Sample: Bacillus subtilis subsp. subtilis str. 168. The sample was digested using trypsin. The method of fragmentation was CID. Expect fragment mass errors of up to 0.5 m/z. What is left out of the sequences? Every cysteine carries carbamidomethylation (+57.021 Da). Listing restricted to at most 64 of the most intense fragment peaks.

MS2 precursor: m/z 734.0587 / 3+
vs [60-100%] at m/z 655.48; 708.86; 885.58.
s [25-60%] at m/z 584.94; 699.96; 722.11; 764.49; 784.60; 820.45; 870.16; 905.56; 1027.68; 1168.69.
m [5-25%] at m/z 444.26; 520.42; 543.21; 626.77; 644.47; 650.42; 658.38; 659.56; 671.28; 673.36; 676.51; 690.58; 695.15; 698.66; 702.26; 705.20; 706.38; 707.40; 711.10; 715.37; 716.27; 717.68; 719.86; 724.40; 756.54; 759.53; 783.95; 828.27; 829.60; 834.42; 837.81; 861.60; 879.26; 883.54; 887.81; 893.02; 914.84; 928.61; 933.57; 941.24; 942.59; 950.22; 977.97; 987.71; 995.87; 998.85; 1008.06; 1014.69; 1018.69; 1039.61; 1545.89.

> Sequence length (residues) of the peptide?
Length: 21 residues.

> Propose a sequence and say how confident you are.
DADAAVQIVREFTEPAAVAVK (very strong, 99%)

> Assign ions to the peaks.
655.48 (y7); 784.60 (y8); 885.58 (y9); 829.60 (y15++); 879.26 (y16++); 914.84 (y17++); 950.22 (y18++); 444.26 (b5); 543.21 (b6); 671.28 (b7); 883.54 (b9); 1039.61 (b10); 520.42 (b10++); 1168.69 (b11); 584.94 (b11++); 658.38 (b12++); 1545.89 (b14); 893.02 (b17++); 942.59 (b18++); 977.97 (b19++); 1027.68 (b20++); 1014.69 (y10-H2O); 870.16 (y16-H2O++); 905.56 (y17-H2O++); 941.24 (y18-H2O++); 764.49 (b14-H2O++); 933.57 (b18-H2O++); 1018.69 (b20-H2O++); 699.96 (b13-H2O++ or y13-H2O++); 708.86 (b13++ or y13++); 756.54 (y14-H2O++ or a8)

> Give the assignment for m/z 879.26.
At m/z 879.26: y16++, corresponding to the last 16 residues (VQIVREFTEPAAVAVK), charge 2+.